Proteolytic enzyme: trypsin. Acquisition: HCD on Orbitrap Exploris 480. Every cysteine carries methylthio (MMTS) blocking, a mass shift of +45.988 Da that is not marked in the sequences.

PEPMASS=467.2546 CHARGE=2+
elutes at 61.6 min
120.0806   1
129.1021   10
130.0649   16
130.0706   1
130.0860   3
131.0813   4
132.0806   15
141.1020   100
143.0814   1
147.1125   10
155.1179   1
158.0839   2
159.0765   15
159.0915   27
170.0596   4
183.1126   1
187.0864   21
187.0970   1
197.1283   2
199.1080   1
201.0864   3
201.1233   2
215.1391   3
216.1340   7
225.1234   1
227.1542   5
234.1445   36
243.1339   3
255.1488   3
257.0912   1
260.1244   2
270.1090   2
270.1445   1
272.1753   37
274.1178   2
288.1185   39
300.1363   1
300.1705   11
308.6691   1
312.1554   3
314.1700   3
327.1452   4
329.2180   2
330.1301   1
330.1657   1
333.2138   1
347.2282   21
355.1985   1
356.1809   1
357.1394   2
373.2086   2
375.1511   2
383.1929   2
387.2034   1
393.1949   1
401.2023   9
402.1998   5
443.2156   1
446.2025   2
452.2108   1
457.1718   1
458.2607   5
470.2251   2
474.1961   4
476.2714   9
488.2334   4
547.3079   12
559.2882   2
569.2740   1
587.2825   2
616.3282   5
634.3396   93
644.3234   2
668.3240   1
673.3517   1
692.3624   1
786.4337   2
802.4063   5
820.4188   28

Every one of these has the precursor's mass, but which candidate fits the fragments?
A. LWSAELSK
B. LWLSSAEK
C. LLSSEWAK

A fits best. A count of matched b and y ions gives 10 for A, 4 for B and 2 for C.

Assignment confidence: secure, 99%
Fragment annotation: y1 at 147.1125 | y2 at 234.1445 | y3 at 347.2282 | y4 at 476.2714 | y5 at 547.3079 | y6 at 634.3396 | y7 at 820.4188 | b2 at 300.1705 | b3 at 387.2034 | b5 at 587.2825 | y1-18 at 129.1021 | y1-17 at 130.0860 | y2-18 at 216.1340 | y3-18 at 329.2180 | y4-18 at 458.2607 | y6-18 at 616.3282 | y6-18^2 at 308.6691 | y7-18 at 802.4063 | y7-17^2 at 402.1998 | b5-18 at 569.2740 | a2 at 272.1753 | a5 at 559.2882 | int SA-28 at 131.0813 | int SA at 159.0765 | int LS-18 at 183.1126 | int AE at 201.0864 | int LS at 201.1233 | int EL-28 at 215.1391 | int EL-18 at 225.1234 | int EL at 243.1339 | int SAE-18 at 270.1090 | int WS at 274.1178 | int SAE at 288.1185 | int ELS-18 at 312.1554 | int AEL at 314.1700 | int ELS at 330.1657 | int SAEL at 401.2023 | int WSAE at 474.1961 | W immonium at 159.0915